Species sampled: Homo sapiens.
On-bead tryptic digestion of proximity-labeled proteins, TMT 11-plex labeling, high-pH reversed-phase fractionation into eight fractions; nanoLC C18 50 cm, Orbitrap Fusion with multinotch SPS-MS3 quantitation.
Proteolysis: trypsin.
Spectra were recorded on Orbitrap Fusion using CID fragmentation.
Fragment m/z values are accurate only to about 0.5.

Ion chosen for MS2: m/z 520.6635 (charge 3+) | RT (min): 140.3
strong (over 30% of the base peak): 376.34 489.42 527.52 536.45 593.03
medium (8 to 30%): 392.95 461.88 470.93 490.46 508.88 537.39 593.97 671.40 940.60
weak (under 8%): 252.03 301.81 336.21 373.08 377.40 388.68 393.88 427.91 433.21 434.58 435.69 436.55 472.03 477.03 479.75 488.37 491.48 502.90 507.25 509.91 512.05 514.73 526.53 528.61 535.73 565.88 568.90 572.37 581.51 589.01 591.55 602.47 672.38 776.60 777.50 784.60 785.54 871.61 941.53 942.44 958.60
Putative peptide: (+229.16)-DLNVISSLLK(+229.16) (confidence 0.99)
Calculated monoisotopic mass: 1558.9700 Da
Intensity explained: 78%
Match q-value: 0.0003
Precursor neutral mass: 1558.969 Da
Order not shown by the fragments: D1-N3
Explained peaks: [(376.34, "y1"), (377.40, "y1 13C"), (392.95, "b5++"), (470.93, "b7-H2O++"), (489.42, "y2"), (490.46, "y2 13C"), (527.52, "b8-H2O++"), (536.45, "b8++"), (572.37, "b3"), (593.03, "b9++"), (602.47, "y3"), (671.40, "b4"), (672.38, "b4 13C"), (776.60, "y5"), (777.50, "y5 13C"), (784.60, "b5"), (785.54, "b5 13C"), (940.60, "b7-H2O"), (958.60, "b7")]